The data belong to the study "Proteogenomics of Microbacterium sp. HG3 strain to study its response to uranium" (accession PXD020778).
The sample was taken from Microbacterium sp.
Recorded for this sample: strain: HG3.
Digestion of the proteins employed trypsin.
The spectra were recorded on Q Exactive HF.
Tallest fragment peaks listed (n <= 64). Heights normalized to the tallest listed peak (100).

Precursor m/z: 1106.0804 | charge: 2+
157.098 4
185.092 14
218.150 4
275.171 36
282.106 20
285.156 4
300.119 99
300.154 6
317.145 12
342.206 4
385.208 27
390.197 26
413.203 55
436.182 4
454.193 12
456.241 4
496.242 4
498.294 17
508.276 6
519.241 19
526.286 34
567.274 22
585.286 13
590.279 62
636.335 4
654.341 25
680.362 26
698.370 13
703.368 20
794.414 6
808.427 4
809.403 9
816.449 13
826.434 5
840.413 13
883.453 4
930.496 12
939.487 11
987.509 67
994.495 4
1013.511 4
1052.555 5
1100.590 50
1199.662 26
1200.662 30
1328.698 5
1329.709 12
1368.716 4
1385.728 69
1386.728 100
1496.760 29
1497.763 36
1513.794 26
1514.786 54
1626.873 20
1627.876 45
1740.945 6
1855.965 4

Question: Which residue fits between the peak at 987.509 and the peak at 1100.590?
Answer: The step is 113.081; leucine or isoleucine (L/I) has residue mass 113.084 and matches it.

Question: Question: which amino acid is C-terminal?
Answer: It is lysine (K).

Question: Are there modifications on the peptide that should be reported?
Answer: None to report.

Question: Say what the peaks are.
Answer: y2 at 218.150, y3 at 275.171, y4 at 390.197, y5 at 519.241, y6 at 590.279, y7 at 703.368, y8 at 816.449, y9 at 930.496, y10 at 987.509, y11 at 1100.590, y12 at 1199.662, y13 at 1328.698, y14 at 1385.728, y15 at 1513.794, y16 at 1626.873, b6 at 585.286, b7 at 698.370, b8 at 826.434, b9 at 883.453, y14-NH3 at 1368.716, y15-NH3 at 1496.760, b5-H2O at 454.193, b6-H2O at 567.274, b7-H2O at 680.362, b8-H2O at 808.427, b8-NH3 at 809.403, b10-H2O at 994.495, int. PS-CO at 157.098, int. PS at 185.092, int. PSD-H2O at 282.106, int. LGN at 285.156, int. PSD at 300.119, int. PSDL at 413.203, int. PSDLL at 526.286, y12 M+1 at 1200.662, y14 M+1 at 1386.728, y15-NH3 M+1 at 1497.763

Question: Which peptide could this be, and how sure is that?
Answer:
1) TAPSDLLQGEVLGNLIAEDGAK (99%)

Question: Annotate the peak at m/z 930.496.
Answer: m/z: 930.496 | Ion: y9 | Description: the last 9 residues (NLIAEDGAK), charge 1+

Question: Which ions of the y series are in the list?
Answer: y2, y3, y4, y5, y6, y7, y8, y9, y10, y11, y12, y13, y14, y15 and y16.

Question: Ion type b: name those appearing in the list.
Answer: b6, b7, b8 and b9.

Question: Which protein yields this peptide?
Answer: ABC transporter substrate-binding protein (PWF71_04510, A0AAJ5VCV5, Microbacterium maritypicum), residues 163 to 184; the same sequence is also encoded elsewhere (other genes: 1).